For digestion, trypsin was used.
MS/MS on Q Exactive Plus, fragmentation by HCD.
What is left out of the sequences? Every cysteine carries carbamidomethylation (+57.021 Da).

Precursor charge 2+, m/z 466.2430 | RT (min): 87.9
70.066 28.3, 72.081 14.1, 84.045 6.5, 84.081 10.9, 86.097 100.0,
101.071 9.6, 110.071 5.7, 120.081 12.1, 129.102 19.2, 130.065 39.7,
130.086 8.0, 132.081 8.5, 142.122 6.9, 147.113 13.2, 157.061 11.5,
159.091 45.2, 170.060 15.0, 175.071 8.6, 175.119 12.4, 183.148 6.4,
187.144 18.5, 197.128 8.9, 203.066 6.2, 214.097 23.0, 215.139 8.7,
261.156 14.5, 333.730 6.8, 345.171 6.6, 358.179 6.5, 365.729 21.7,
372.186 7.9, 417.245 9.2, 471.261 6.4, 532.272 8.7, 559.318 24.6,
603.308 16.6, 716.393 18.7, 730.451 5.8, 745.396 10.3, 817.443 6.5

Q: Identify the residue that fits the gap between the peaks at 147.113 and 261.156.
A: The residue mass of asparagine (N) is 114.043, which matches the gap of 114.043.

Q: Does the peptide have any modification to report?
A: None.

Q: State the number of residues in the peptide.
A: Its length is 7 residues.

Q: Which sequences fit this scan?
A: WWGLQNK
How sure: 99%

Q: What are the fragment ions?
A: y1 +K 147.113, y2 +N 261.156, y5 +GLQ 559.318, y6 +W 745.396, y1-H2O 129.102, y1-NH3 130.086, y3-NH3 372.186, a2 345.171, imm. Q-NH3 84.045, imm. K-NH3 84.081, imm. L/I 86.097, imm. Q 101.071, imm. W 159.091
Probably co-isolated: LTLADIER, charge 2, m/z 465.77; its peaks: y1 175.119, b2 215.139, y3 417.245, y4 532.272, y5 603.308, y6 716.393, y7 817.443